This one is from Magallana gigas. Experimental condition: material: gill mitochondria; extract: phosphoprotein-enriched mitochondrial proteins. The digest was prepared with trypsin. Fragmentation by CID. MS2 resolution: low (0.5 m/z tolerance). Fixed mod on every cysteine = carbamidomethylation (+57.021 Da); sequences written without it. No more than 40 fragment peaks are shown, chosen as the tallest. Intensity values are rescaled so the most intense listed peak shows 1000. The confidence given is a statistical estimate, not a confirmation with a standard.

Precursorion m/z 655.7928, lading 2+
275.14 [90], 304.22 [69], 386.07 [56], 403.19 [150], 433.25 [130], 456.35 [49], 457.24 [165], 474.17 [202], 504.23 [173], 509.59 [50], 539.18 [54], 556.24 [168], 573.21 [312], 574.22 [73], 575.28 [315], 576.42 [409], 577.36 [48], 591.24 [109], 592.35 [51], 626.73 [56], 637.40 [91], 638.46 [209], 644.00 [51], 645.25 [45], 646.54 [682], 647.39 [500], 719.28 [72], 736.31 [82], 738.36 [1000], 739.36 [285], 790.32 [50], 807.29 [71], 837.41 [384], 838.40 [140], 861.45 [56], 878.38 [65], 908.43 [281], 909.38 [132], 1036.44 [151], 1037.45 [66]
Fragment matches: 304.22 [y2], 433.25 [y3], 504.23 [y4], 575.28 [y5], 738.36 [y6], 837.41 [y7], 908.43 [y8], 1036.44 [y9], 275.14 [b2], 403.19 [b3], 474.17 [b4], 573.21 [b5], 736.31 [b6], 807.29 [b7], 878.38 [b8], 386.07 [b3-NH3], 457.24 [b4-NH3], 556.24 [b5-NH3], 719.28 [b6-NH3], 790.32 [b7-NH3], 861.45 [b8-NH3], 646.54 [prec-H2O(2+)], 574.22 [b5 M+1], 739.36 [y6 M+1], 838.40 [y7 M+1], 909.38 [y8 M+1], 1037.45 [y9 M+1]
Putative peptide: CNQAVYAAEER, probability 0.99
PTMs: only the fixed ones; Error: -0.8 ppm; Matched intensity: 76%; Backbone bonds with an ion: 8 of 10; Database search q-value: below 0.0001; From protein: LIM zinc-binding domain-containing protein (A0A8W8NFU0); Order not shown by the fragments: C1-N2, E10-R11